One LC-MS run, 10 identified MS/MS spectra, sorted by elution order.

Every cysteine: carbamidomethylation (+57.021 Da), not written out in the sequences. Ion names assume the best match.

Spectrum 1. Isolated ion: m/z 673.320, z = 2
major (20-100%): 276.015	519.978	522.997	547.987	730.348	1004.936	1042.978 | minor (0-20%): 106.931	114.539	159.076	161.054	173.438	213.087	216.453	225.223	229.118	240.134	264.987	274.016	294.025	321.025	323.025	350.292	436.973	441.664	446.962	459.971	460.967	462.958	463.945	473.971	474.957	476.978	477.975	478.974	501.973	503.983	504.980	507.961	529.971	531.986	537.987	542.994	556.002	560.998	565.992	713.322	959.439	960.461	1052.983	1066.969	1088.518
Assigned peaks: 730.348 = y7, 240.134 = b3-H2O, 959.439 = y9, 713.322 = y7-NH3, 1088.518 = y10, 159.076 = b2
Peptide: ASVETQPGNEASR [90%]
Modified residues: none | Precursor neutral mass: 1344.625 Da

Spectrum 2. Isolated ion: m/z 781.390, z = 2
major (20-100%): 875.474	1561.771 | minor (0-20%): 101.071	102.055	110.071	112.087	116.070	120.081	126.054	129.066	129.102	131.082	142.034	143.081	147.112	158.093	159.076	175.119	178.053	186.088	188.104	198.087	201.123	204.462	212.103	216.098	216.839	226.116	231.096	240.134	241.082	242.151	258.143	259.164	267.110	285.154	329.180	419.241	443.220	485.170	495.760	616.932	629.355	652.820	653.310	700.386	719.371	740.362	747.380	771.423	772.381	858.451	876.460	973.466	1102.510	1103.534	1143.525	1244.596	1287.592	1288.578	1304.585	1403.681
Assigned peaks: 1561.771 = prec, 875.474 = y8, 175.119 = y1, 419.241 = y3, 1287.592 = y12-NH3, 240.134 = b3-H2O, 858.451 = y8-NH3, 700.386 = y6-NH3, 1403.681 = y13, 495.760 = y9(2+), 159.076 = b2, 772.381 = prec-H2O(2+), 1102.510 = y10-NH3, 652.820 = y12(2+), 771.423 = y7-NH3, 629.355 = y5-NH3, 973.466 = y9-NH3, 101.071 = Q immonium, 112.087 = R-NH3 immonium, 1143.525 = b12, 102.055 = E immonium, 285.154 = int(VGQ), 258.143 = b3, 131.082 = a2, 443.220 = b5, 120.081 = F immonium, 158.093 = y1-NH3
Peptide: GTVGQEDSAAARPFR [99%]
Modified residues: none | Precursor neutral mass: 1560.765 Da

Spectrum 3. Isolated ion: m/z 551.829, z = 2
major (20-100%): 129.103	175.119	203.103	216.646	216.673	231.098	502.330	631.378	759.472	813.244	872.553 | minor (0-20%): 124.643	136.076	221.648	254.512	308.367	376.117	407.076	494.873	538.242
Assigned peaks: 631.378 = y5, 872.553 = y7, 203.103 = a2, 231.098 = b2, 175.119 = y1, 759.472 = y6, 502.330 = y4
Peptide: TELKELLTR [99%]
Modified residues: none | Precursor neutral mass: 1101.643 Da

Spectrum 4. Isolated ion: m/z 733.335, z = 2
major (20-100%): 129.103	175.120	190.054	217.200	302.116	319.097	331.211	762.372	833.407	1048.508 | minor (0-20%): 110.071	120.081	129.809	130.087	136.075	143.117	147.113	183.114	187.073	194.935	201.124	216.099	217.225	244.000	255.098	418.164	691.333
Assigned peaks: 190.054 = b1, 1048.508 = y11, 175.120 = y1, 331.211 = y3, 319.097 = b2, 833.407 = y9, 762.372 = y8, 691.333 = y7, 216.099 = int(SQ), 418.164 = b3, 255.098 = b2-CH4SO
Peptide: [+42.0106]-M[+15.9949]EVSQAASGTDGVR [99%]
Modified residues: acetylation on the N-terminus and oxidation on M1 | Precursor neutral mass: 1464.655 Da

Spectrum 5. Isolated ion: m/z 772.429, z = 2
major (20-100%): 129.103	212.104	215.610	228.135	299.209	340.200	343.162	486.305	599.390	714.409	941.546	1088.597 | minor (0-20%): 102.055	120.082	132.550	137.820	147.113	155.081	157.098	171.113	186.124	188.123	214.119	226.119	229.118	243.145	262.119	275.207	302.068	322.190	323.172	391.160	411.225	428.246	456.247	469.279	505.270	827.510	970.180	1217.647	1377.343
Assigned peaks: 486.305 = y4, 228.135 = b3, 129.103 = y1-H2O, 599.390 = y5, 340.200 = int(PNK), 1088.597 = y9, 714.409 = y6, 941.546 = y8, 212.104 = int(PN), 343.162 = int(NID), 171.113 = b2, 1217.647 = y10, 275.207 = y2, 827.510 = y7, 469.279 = y4-NH3, 456.247 = b5, 391.160 = int(EFN), 157.098 = int(GV), 214.119 = int(GGV), 120.082 = F immonium, 262.119 = int(FN), 229.118 = int(VE), 102.055 = E immonium, 147.113 = y1, 243.145 = int(NK)
Peptide: LGGVEFNIDLPNKK [99%]
Modified residues: none | Precursor neutral mass: 1542.843 Da

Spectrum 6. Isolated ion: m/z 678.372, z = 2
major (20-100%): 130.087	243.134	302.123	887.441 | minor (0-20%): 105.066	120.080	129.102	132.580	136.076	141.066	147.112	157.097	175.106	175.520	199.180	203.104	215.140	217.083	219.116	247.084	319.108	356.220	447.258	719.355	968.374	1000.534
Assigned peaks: 887.441 = y8, 243.134 = b2, 719.355 = y6, 1000.534 = y9, 215.140 = a2, 356.220 = b3
Peptide: LEIIPASLSCPR [90%]
Modified residues: only the fixed ones | Precursor neutral mass: 1354.729 Da

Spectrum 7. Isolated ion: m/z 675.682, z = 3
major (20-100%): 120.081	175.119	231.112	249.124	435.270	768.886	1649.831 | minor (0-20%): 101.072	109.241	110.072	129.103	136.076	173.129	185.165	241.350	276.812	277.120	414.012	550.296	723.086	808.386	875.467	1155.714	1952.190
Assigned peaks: 1649.831 = y13, 120.081 = F immonium, 249.124 = a2, 175.119 = y1, 768.886 = y12(2+), 435.270 = y3, 808.386 = y6, 277.120 = b2, 550.296 = y4
Peptide: EFVISDRKELEEDFIR [90%]
Modified residues: none | Precursor neutral mass: 2024.024 Da

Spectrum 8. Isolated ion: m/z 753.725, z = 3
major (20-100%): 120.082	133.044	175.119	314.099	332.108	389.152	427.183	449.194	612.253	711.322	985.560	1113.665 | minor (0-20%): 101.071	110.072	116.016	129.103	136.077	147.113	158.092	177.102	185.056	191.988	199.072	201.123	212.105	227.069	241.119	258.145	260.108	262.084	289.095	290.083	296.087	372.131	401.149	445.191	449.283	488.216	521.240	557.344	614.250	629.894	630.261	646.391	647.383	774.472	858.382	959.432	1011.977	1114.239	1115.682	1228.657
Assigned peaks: 1113.665 = y9, 133.044 = C(cam) immonium, 314.099 = b3-H2O, 427.183 = b4-H2O, 389.152 = int(VCE), 332.108 = b3, 445.191 = b4, 129.103 = y1-H2O, 646.391 = y5, 557.344 = y9(2+), 774.472 = y6, 227.069 = b2-H2O, 147.113 = y1, 488.216 = int(VVCE)
Peptide: [+42.0106]-SDSLVVCEVDPELKETLRK [90%]
Modified residues: acetylation on the N-terminus | Precursor neutral mass: 2258.153 Da

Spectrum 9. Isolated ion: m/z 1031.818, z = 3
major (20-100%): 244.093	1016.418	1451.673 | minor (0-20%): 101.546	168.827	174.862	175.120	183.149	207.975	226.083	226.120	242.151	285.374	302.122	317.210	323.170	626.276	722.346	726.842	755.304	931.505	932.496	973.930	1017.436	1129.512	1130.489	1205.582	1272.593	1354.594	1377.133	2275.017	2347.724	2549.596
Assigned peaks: 1451.673 = y11, 244.093 = b2, 1016.418 = y7, 226.083 = b2-H2O, 226.120 = int(PQ), 1129.512 = y8, 626.276 = y4, 323.170 = int(PPQ), 1205.582 = y20(2+), 175.120 = y1, 755.304 = y5, 242.151 = int(QI)
Peptide: ENVPEDSRPSTGYPLPPQIFNECQYR [90%]
Modified residues: only the fixed ones | Precursor neutral mass: 3092.432 Da

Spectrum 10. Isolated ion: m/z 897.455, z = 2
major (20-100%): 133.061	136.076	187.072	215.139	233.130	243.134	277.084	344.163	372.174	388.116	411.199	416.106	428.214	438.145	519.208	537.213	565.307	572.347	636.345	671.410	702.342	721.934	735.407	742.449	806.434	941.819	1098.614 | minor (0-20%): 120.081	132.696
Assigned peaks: 215.139 = a2, 243.134 = b2, 806.434 = y8, 519.208 = b4, 636.345 = y6, 1098.614 = y11-CH4SO, 372.174 = b3, 742.449 = y8-CH4SO, 735.407 = y7, 671.410 = y7-CH4SO, 277.084 = int(EM[+15.9949]), 428.214 = int(NELA), 565.307 = y5
Peptide: LEEM[+15.9949]INELAVAM[+15.9949]TAVK [90%]
Modified residues: oxidation on M4 and oxidation on M12 | Precursor neutral mass: 1792.895 Da

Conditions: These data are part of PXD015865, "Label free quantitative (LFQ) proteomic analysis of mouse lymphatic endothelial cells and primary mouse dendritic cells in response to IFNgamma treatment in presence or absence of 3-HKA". Species of origin: Mus musculus. Label-free proteomics of mouse lymphatic endothelial cells and primary dendritic cells treated with IFN-gamma with or without the biogenic amine 3-HKA. Lysates were fractionated by 1D gel into bands and analysed in triplicate to find pathways that 3-HKA changes. Conditions of this sample: extract: total cell lysate, 1D gel bands. The protease used was trypsin. Spectra from Q Exactive.